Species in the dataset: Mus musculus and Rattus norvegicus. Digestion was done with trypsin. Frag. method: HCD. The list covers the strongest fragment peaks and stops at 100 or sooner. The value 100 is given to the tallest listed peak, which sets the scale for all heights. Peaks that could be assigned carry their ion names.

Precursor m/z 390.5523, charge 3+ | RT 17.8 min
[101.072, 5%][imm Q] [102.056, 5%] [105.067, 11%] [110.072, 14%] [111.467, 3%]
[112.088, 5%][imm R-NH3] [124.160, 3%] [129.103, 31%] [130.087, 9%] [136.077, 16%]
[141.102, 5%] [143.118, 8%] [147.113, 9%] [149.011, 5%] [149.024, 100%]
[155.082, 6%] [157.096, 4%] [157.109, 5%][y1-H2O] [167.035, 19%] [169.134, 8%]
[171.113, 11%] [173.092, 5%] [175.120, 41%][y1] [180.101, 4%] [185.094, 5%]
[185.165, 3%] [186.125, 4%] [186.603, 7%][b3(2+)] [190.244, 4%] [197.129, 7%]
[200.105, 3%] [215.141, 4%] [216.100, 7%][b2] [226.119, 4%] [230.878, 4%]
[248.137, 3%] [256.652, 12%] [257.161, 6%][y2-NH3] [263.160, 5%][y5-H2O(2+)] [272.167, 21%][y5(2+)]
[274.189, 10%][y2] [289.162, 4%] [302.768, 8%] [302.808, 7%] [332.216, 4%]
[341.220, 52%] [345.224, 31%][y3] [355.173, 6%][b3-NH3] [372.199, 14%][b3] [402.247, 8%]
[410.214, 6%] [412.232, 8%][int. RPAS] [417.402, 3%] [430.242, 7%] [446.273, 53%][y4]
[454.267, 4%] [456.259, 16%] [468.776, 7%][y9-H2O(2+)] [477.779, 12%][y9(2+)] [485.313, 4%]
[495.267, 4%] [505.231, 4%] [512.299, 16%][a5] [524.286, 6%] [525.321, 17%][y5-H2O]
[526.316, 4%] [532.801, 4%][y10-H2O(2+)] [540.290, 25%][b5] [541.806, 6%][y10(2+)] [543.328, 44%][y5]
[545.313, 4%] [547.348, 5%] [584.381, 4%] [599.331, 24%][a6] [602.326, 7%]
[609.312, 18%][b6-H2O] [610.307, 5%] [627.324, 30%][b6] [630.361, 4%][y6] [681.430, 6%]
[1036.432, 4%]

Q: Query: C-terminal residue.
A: Arginine, symbol R.

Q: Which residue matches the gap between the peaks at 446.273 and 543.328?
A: Taking the difference yields 97.055, in agreement with proline (P), residue mass 97.053.

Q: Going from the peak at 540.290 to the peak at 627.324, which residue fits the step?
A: The gap comes to 87.034. The residue that fits is serine (S), residue mass 87.032.

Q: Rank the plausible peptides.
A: SQRPASPTAVR (prob. 99%)